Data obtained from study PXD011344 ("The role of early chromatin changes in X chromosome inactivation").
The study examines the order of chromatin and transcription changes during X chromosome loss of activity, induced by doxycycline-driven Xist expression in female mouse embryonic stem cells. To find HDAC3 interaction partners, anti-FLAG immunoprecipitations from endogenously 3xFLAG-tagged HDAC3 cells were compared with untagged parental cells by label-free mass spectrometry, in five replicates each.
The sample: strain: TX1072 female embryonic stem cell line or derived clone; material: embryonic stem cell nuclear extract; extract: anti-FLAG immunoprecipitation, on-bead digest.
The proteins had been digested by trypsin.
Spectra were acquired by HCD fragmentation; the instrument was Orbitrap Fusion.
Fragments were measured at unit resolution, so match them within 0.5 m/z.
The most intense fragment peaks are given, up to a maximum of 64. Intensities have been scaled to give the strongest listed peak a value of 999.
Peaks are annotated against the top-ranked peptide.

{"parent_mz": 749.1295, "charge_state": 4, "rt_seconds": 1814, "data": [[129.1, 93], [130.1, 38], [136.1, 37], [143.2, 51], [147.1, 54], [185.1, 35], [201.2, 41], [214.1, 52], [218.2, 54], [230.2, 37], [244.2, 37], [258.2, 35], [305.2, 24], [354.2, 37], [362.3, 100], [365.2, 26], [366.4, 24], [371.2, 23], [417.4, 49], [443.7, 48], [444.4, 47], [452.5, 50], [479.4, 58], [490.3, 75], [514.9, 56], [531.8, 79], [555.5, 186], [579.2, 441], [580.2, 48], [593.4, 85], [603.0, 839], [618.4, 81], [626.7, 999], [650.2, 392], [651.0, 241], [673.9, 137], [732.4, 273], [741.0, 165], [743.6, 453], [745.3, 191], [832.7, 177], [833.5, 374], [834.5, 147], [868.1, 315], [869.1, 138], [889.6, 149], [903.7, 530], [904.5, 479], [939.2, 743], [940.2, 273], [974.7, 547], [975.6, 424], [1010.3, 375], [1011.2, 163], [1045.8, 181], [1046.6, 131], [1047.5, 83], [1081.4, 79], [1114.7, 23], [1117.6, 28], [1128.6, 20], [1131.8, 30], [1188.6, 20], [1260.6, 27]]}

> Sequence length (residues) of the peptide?
The peptide is 30 residues long.

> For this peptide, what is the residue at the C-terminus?
Residue: lysine (K).

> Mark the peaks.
{"y1-H2O": 129.1, "immonium Y": 136.1, "y1": 147.1, "y2-NH3": 201.2, "y2": 218.2, "y3": 305.2, "y4": 362.3, "y8^2": 417.4, "y5": 490.3, "b16^3": 579.2, "b10^2": 593.4, "b17^3": 603.0, "y6": 618.4, "b18^3": 626.7, "b19^3": 650.2, "b20^3": 673.9, "y7": 732.4, "b6": 745.3, "b15^2": 832.7, "y8": 833.5, "y8 13C": 834.5, "b16^2": 868.1, "b17^2": 903.7, "y9": 904.5, "b18^2": 939.2, "b19^2": 974.7, "y10": 975.6, "b20^2": 1010.3, "b21^2": 1045.8, "y11": 1046.6, "y11 13C": 1047.5, "b22^2": 1081.4, "y12": 1117.6, "b23^2": 1131.8, "y13": 1188.6, "y26^2": 1260.6}

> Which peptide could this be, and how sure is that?
(-17.03)-QQAYRDKLAQQHAAAAAAAAAATNQQGSAK (high)

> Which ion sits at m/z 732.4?
The peak at m/z 732.4 belongs to y7, i.e. the last 7 residues (NQQGSAK), charge 1+.

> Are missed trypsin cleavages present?
2 left uncut: after R5 and K7.

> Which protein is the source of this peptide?
F-box-like/WD repeat-containing protein TBL1XR1 (Tbl1xr1, Q8BHJ5), residues 96 to 125.

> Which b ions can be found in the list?
b6, b10, b15, b16, b17, b18, b19, b20, b21, b22 and b23.